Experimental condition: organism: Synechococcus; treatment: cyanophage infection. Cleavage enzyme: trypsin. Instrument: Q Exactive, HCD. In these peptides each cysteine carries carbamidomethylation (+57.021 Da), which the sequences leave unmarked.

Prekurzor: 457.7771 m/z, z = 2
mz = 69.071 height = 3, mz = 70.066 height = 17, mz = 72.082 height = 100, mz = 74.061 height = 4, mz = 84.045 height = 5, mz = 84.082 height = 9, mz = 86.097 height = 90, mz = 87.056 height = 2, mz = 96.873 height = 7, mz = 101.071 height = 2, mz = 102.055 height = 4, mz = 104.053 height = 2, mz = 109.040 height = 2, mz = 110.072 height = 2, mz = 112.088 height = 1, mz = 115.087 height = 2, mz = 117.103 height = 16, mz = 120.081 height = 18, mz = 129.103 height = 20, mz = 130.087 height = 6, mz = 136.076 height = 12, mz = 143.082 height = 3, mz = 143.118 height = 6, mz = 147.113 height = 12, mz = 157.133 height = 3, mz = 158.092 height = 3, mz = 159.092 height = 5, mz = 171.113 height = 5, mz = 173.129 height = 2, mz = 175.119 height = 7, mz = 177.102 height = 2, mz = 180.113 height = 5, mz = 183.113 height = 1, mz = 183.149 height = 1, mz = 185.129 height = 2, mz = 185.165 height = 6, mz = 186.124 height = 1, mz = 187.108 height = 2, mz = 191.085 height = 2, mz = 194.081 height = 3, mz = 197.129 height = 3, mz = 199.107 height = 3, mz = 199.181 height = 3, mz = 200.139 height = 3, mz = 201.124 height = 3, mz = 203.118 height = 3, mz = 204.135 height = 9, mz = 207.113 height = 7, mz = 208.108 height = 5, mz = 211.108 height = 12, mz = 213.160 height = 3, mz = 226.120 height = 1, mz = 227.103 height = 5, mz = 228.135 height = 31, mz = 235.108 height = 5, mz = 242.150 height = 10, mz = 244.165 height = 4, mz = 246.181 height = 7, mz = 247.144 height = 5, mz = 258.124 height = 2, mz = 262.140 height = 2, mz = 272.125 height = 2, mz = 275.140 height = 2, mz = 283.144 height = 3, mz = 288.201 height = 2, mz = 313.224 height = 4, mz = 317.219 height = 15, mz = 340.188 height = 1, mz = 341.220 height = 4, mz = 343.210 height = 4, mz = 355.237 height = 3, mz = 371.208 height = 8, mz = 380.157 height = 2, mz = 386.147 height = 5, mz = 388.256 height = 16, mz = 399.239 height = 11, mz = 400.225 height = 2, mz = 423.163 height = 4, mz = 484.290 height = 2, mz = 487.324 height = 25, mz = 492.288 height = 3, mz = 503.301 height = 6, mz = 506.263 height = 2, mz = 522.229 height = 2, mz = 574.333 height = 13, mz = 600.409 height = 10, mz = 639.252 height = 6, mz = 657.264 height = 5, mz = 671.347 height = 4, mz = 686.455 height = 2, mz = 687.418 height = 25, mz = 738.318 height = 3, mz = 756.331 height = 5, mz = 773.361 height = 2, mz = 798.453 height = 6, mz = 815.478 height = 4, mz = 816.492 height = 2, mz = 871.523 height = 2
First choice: VQIAWLGK
Reliability: 99%
Also possible: nothing close
Mods: none | Error: +1.2 ppm | Matched intensity: 57% | Backbone bonds with an ion: 7 of 7
Identified fragments:
72.082	imm V
84.045	imm Q-NH3
84.082	imm K-NH3
86.097	imm L/I
101.071	imm Q
129.103	y1-H2O
130.087	y1-NH3
143.118	internal LG-CO
147.113	y1
157.133	internal IA-CO
159.092	imm W
171.113	internal LG
185.129	internal IA
186.124	y2-H2O
187.108	y2-NH3
200.139	a2
204.135	y2
211.108	b2-NH3
228.135	b2
242.150	internal QI
258.124	internal AW
313.224	a3
317.219	y3
341.220	b3
371.208	internal IAW
484.290	internal IAWL
503.301	y4
574.333	y5
687.418	y6
798.453	y7-NH3
815.478	y7